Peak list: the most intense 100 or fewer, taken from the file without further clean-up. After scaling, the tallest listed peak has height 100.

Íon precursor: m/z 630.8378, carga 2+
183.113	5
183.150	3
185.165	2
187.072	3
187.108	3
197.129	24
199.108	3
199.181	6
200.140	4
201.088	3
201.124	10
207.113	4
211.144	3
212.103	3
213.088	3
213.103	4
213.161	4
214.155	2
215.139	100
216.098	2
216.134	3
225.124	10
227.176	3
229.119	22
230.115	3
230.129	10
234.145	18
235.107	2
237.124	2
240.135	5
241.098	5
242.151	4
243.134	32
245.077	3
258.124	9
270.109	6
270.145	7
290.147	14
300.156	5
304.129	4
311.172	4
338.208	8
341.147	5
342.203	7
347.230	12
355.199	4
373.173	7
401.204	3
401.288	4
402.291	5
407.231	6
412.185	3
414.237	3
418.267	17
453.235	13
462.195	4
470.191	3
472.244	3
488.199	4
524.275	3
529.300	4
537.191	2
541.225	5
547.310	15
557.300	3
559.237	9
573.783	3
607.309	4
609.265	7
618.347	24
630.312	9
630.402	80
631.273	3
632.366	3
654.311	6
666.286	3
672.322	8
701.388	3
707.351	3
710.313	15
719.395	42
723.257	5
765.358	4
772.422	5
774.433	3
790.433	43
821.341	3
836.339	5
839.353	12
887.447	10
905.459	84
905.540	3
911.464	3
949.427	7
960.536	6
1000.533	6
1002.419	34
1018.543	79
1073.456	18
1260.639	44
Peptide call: EILDATAEALSK (99%)
Modified residues: none
Explained intensity: 55%
Bond coverage: 9 of 11
From protein: Calcium-transporting ATPase 1 (PMR1, P13586)
Observed mass: 1259.661 Da
Residues whose order the peaks leave open: E1-I2, S11-K12
Annotated peaks: y2 (234.145); y3 (347.230); y4 (418.267); y5 (547.310); y6 (618.347); y7 (719.395); y8 (790.433); y9 (905.459); y9 2+ (453.235); y10 (1018.543); b2 (243.134); y2-H2O (216.134); y5-H2O (529.300); y7-H2O (701.388); y8-H2O (772.422); y9-H2O (887.447); y10-H2O (1000.533); b2-H2O (225.124); b3-H2O (338.208); b5-H2O (524.275); a2 (215.139); int. LS-H2O (183.113); int. DA (187.072); int. IL-CO (199.181); int. AE (201.088); int. LS (201.124); int. IL (227.176); int. LD (229.119); int. LDA (300.156); int. ILD (342.203); int. ATAE (373.173); int. LDAT (401.204)

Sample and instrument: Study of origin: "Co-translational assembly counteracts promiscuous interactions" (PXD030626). The sample originates from Saccharomyces cerevisiae. Sample details: material: affinity pull-down eluate. The proteins underwent trypsin digestion. Analysis was carried out on Orbitrap Fusion Lumos. Charge deconvolution was applied to those fragments whose charge was readable.